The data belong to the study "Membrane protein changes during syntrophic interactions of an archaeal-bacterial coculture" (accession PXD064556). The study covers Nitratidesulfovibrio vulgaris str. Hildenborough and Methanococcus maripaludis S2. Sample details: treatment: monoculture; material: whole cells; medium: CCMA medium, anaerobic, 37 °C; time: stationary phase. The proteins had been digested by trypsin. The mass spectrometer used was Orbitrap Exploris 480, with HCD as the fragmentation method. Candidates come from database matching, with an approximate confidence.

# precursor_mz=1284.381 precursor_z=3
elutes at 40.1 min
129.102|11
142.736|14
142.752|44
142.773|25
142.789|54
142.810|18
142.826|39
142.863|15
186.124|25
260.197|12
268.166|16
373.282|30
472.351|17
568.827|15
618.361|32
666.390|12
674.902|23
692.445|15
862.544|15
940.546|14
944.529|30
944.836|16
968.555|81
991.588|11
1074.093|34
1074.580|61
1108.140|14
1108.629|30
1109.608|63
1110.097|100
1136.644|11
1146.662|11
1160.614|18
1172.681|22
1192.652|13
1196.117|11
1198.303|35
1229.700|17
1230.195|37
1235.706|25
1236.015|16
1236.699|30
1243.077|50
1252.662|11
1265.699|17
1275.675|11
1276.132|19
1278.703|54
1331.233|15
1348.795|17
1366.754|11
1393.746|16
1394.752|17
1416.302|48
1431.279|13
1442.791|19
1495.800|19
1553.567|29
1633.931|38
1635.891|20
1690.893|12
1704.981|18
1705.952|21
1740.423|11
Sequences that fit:
- AREILSAGGIPAVIIGDAPGIKDKDAMAEEGLGYVLIK (fairly confident, 90%)
Calculated mass: 3850.0914 Da
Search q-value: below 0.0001
Protein match: F420-dependent methylenetetrahydromethanopterin dehydrogenase (mtd, Q6M099)
Protein positions: 79-116
Observed mass: 3850.121 Da
Residues the ladder does not order: A1-I10, P11-A12, I15-D17, P19-D23, K24-D25, A26-E29, G31-L32, G33-Y34, I37-K38
Peak annotations:
| m/z | ion |
|---|---|
| 129.10 | y1-H2O |
| 260.20 | y2 |
| 268.17 | int(GIP) |
| 373.28 | y3 |
| 472.35 | y4 |
| 568.83 | b12++ |
| 618.36 | b13++ |
| 666.39 | b14-NH3++ |
| 674.90 | b14++ |
| 692.45 | y6 |
| 862.54 | y8 |
| 968.56 | b10 |
| 991.59 | y9 |
| 1108.14 | b23++ |
| 1109.61 | y21++ |
| 1136.64 | b12 |
| 1229.70 | b25++ |
| 1230.20 | b25++ isotope |
| 1235.71 | b13 |
| 1236.70 | b13 isotope |
| 1278.70 | precursor-NH3+++ |
| 1348.80 | b14 |
| 1393.75 | y13 |
| 1394.75 | y13 isotope |
| 1633.93 | b17 |
| 1704.98 | b18 |